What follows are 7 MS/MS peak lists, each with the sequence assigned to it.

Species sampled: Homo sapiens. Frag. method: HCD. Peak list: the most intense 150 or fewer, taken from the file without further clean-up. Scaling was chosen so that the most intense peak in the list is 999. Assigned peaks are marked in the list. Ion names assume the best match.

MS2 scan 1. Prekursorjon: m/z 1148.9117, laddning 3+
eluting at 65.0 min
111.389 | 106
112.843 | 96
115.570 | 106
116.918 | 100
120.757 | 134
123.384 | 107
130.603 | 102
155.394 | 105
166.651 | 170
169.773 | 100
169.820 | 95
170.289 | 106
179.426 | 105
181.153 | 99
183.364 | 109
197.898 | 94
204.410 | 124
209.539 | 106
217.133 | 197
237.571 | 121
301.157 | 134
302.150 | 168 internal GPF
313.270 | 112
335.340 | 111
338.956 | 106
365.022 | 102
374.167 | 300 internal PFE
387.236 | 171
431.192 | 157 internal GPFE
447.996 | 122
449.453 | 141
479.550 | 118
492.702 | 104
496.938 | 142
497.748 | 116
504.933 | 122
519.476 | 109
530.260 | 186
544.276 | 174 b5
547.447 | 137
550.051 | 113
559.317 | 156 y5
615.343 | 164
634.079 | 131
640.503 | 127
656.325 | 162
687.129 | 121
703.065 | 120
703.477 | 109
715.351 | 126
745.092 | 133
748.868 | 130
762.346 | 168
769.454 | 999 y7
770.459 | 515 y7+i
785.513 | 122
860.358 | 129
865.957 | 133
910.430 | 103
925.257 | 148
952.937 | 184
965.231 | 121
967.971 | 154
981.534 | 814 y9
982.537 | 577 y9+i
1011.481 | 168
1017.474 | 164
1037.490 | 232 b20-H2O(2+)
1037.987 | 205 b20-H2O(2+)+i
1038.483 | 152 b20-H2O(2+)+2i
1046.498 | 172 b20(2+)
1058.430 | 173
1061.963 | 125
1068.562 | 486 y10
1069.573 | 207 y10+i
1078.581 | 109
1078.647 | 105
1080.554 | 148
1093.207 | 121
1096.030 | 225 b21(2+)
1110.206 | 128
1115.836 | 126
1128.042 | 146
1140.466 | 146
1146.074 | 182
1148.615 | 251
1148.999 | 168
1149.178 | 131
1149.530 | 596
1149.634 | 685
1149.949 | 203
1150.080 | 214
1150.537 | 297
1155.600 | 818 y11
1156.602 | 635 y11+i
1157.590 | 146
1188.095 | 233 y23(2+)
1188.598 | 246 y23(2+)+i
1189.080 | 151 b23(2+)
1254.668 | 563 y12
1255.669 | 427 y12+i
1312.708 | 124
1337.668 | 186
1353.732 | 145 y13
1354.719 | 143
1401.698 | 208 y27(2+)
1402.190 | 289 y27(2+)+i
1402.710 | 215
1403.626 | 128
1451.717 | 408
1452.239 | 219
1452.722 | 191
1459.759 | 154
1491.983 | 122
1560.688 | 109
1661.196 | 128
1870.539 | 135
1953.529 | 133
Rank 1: IGPFEVENALNEHPSVAESAVVSSPDPIRGEVV
Posterior probability: 90%
PTMs: none | Formula: C151H238N40O52 | Error: -2.2 ppm

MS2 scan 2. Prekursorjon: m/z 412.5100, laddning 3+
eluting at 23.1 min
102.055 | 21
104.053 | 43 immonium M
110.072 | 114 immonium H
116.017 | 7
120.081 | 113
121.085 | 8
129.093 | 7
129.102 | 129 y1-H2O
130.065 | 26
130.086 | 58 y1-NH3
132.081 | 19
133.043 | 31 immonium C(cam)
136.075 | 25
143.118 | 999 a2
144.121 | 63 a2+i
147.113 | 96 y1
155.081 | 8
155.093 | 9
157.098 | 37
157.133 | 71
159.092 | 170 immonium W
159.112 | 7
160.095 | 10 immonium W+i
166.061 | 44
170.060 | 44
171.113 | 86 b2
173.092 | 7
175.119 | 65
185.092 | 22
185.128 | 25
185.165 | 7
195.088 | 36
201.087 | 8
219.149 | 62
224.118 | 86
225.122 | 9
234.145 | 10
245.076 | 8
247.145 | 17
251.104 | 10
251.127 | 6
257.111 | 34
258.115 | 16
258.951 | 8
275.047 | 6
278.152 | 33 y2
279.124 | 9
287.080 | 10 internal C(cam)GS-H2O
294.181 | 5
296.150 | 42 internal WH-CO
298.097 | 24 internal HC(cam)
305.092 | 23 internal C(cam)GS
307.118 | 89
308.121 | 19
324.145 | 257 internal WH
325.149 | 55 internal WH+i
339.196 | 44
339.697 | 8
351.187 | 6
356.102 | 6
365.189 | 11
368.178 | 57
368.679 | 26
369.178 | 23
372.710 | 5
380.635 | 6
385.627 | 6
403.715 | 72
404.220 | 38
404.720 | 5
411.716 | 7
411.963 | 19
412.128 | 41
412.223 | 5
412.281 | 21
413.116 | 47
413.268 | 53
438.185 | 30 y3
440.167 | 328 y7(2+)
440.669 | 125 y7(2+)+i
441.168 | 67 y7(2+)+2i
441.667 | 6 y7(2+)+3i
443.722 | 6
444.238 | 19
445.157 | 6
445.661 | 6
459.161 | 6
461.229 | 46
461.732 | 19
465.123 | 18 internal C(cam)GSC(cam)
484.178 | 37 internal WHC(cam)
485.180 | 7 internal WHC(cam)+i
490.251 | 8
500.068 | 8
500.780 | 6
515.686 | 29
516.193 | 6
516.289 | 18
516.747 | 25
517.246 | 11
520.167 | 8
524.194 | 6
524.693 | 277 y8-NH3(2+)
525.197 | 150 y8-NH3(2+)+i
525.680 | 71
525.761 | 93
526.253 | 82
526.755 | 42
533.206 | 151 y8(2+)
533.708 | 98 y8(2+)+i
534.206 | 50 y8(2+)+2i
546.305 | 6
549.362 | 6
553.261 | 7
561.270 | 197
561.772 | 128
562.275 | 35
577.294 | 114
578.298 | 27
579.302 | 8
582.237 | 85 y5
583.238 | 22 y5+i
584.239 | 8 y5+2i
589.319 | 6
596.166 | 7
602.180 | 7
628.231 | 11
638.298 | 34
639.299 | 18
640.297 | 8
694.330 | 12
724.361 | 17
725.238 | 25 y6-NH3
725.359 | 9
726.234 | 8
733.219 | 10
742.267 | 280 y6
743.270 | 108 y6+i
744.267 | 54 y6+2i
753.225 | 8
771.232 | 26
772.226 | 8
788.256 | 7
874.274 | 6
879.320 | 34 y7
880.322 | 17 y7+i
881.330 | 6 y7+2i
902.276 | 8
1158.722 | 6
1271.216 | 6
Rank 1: GIWHC(cam)GSC(cam)MK
Posterior probability: 99%
PTMs: carbamidomethylation on C5 and carbamidomethylation on C8 | Formula: C51H78N16O14S3 | Error: +2.9 ppm

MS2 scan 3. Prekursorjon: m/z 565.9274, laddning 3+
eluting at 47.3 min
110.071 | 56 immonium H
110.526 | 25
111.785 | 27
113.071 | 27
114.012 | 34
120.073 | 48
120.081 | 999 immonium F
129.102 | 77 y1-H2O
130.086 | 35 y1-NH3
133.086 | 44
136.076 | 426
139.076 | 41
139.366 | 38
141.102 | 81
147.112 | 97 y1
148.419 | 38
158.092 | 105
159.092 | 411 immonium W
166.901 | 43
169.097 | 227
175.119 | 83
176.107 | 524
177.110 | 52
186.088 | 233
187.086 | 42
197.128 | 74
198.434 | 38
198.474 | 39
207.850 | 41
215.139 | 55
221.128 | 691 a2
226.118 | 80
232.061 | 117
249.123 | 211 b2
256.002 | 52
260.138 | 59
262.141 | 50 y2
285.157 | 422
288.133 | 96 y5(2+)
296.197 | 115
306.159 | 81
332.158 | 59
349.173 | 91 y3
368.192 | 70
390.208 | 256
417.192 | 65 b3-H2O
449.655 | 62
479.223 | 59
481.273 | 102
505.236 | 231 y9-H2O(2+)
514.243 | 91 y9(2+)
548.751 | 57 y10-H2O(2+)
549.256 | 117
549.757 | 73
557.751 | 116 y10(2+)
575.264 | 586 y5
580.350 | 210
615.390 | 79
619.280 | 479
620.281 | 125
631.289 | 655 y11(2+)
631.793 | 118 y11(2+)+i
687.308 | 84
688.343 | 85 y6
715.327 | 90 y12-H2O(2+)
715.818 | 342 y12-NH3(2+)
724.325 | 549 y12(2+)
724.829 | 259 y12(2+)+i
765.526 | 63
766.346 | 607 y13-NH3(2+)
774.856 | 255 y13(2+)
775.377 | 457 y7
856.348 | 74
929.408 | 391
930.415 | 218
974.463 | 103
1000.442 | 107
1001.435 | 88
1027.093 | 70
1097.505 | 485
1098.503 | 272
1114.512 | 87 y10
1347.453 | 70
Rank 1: FTWFSDHSLPESDK
Posterior probability: 99%
PTMs: none | Formula: C78H106N18O25 | Error: +1.6 ppm

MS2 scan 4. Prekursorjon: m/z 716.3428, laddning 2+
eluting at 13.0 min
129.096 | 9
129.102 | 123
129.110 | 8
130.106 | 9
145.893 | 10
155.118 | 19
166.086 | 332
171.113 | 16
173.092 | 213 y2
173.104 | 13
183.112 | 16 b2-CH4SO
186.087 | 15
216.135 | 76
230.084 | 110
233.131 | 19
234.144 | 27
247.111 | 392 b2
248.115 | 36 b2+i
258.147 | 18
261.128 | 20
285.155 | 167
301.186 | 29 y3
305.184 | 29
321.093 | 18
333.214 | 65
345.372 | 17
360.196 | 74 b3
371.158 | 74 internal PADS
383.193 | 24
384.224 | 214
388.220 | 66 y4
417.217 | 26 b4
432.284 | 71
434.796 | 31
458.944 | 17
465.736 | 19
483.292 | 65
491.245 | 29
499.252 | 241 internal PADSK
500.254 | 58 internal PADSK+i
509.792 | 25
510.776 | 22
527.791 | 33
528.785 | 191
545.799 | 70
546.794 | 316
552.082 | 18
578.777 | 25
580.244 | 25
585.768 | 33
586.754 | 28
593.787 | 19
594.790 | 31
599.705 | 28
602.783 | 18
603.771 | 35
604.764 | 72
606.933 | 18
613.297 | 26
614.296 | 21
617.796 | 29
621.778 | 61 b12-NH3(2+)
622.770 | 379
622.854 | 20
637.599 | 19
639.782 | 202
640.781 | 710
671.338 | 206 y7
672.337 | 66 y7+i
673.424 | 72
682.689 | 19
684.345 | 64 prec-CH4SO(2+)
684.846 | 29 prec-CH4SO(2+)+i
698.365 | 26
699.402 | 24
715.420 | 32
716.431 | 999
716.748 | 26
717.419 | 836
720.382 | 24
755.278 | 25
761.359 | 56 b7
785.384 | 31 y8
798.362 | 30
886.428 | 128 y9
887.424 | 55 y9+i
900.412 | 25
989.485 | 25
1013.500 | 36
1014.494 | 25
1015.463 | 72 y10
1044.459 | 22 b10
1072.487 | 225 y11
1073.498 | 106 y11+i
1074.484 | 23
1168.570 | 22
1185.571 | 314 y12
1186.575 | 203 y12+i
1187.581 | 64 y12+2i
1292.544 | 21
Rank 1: VM(ox)LGETNPADSKPG
Posterior probability: 99%
PTMs: oxidation on M2 | Formula: C59H98N16O23S | Error: -0.1 ppm

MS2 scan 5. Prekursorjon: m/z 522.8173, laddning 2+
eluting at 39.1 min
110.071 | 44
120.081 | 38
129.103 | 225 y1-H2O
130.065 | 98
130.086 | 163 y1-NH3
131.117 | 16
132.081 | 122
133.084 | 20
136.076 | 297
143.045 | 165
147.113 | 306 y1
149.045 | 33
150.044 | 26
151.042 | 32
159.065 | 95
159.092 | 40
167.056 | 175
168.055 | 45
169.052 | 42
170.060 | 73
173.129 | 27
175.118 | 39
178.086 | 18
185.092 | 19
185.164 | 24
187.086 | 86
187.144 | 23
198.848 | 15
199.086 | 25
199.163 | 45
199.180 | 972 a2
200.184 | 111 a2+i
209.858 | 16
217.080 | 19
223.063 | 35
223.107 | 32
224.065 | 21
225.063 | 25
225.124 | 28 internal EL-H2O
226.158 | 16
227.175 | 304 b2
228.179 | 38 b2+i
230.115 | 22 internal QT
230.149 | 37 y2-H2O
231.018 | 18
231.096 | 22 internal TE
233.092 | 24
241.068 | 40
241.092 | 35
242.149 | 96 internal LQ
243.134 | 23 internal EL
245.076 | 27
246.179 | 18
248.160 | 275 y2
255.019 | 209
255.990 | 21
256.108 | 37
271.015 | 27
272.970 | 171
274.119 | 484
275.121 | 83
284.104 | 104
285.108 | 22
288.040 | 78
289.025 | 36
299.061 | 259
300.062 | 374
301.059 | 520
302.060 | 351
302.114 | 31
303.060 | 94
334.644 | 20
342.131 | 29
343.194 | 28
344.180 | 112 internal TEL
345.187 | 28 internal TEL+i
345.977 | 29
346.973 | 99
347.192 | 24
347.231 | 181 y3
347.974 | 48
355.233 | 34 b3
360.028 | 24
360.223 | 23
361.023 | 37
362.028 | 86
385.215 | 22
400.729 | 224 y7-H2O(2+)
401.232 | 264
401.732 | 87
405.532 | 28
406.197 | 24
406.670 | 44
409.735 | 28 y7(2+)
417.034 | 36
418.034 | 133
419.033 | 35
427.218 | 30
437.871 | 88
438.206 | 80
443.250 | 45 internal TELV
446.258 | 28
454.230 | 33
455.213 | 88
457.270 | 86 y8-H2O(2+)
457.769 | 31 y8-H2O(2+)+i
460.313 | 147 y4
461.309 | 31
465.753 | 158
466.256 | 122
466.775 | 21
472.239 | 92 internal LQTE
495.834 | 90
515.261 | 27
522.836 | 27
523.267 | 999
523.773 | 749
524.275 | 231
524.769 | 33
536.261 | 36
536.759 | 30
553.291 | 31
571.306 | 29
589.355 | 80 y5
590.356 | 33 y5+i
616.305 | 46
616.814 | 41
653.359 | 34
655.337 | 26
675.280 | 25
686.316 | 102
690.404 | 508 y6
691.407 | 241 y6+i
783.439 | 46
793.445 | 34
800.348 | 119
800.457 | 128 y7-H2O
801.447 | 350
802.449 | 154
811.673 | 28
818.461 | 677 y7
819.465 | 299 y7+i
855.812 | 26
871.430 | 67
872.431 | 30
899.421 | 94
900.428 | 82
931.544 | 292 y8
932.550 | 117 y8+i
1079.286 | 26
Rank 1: ILQTELVTK
Posterior probability: 99%
PTMs: none | Formula: C47H85N11O15 | Error: -2.5 ppm

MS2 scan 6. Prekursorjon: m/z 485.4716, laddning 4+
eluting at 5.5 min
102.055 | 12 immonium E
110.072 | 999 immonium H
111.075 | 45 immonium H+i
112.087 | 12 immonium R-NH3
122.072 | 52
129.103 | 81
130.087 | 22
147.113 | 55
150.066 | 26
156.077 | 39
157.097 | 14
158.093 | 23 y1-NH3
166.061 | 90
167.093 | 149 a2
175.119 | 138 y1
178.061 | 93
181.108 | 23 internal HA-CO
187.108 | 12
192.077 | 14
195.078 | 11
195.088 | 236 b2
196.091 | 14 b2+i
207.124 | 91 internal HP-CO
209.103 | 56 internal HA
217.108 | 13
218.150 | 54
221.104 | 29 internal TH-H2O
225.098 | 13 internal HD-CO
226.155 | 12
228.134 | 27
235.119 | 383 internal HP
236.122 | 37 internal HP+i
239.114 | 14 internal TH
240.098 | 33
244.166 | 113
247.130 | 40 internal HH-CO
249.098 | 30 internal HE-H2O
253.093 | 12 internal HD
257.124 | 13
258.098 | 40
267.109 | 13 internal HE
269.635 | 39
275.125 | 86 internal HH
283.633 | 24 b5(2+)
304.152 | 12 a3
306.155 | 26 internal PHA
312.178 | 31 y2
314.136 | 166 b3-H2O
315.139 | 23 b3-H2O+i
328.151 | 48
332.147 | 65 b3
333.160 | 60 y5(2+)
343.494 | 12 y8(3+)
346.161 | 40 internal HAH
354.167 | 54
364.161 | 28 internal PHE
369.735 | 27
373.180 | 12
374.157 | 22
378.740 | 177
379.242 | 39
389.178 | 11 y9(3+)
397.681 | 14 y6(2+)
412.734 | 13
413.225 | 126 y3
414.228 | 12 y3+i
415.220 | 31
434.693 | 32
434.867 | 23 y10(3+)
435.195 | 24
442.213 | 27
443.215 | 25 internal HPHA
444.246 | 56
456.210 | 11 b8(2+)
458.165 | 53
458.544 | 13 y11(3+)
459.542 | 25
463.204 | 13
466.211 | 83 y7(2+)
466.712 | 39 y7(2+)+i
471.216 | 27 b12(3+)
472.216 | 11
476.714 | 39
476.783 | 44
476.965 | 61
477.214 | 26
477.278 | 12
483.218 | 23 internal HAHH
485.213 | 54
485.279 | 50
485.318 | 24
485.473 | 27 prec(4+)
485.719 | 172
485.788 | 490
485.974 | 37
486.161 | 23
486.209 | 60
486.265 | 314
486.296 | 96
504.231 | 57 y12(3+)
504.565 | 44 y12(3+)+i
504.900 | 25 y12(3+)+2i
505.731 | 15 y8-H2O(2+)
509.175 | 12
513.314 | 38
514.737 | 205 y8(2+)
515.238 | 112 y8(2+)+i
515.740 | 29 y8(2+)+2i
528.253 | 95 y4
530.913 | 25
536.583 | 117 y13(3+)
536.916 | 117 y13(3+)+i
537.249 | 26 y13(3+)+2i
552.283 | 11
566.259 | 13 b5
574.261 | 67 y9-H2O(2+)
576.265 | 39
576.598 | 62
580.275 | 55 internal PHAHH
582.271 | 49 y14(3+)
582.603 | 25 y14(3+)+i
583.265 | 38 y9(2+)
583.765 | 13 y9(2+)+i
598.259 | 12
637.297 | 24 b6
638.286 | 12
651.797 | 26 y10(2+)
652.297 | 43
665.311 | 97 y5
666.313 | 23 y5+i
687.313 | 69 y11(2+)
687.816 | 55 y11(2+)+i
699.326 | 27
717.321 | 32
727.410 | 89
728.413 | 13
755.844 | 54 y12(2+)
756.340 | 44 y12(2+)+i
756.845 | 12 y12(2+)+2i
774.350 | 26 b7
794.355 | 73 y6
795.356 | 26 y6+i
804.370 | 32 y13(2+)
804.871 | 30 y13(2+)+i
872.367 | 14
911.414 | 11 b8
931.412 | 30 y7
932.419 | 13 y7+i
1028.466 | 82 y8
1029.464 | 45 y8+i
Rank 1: GHHPHAHHPHEHDTHR
Posterior probability: 99%
PTMs: none | Formula: C82H111N35O22 | Error: -3.6 ppm

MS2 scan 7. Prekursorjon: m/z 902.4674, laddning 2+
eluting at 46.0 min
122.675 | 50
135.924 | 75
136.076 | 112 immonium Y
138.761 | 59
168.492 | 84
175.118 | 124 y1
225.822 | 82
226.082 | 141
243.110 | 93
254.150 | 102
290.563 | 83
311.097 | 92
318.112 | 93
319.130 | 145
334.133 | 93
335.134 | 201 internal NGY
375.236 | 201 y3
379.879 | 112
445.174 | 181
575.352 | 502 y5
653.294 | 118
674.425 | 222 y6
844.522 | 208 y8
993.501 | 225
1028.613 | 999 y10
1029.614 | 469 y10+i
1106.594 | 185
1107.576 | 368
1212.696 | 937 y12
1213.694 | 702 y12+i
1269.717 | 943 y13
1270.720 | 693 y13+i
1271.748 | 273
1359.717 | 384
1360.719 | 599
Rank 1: AENGYGPSPSGLVSITVR
Posterior probability: 90%
PTMs: none | Formula: C78H126N22O27 | Error: +2.2 ppm